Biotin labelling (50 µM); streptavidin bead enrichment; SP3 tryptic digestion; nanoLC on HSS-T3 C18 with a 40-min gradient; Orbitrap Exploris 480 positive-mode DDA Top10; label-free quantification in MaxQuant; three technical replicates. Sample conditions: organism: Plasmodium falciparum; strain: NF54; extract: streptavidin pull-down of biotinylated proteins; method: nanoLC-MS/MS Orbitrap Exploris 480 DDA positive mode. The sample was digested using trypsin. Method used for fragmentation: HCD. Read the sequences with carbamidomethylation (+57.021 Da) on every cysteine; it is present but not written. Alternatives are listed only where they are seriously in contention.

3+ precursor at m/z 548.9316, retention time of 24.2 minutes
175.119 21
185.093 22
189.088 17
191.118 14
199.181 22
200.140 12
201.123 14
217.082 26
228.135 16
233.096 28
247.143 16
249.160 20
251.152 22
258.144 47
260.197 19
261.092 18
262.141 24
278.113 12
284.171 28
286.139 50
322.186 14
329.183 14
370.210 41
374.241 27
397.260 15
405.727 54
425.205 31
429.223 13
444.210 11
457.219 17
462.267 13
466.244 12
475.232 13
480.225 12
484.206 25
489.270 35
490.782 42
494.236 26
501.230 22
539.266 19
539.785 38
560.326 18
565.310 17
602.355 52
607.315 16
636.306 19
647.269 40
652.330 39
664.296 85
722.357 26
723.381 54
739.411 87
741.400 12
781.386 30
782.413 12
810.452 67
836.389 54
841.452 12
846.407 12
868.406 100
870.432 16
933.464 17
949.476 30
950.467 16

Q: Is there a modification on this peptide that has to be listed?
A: No reportable modification.

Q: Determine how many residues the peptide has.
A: Its length is 13 residues.

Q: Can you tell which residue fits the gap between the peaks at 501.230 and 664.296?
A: Delta = 163.066; match: tyrosine (Y) (residue mass 163.063).

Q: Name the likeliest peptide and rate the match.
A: KEENYISELNYDK (very strong, 99%)

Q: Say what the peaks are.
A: 185.093 b3-H2O(2+) | 258.144 b2 | 262.141 y2 | 425.205 y3 | 444.210 int SELN | 484.206 b4-NH3 | 501.230 b4 | 647.269 b5-NH3 | 652.330 y5 | 664.296 b5 | 846.407 b7-H2O | 868.406 y7

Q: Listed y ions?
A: y2, y3, y5 and y7.

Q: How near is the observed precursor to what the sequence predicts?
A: Against the calculated m/z of 548.9299, the error is +3.1 ppm.

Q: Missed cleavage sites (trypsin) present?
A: Yes; the enzyme missed 1, after K1.

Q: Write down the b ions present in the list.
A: b2, b4 and b5.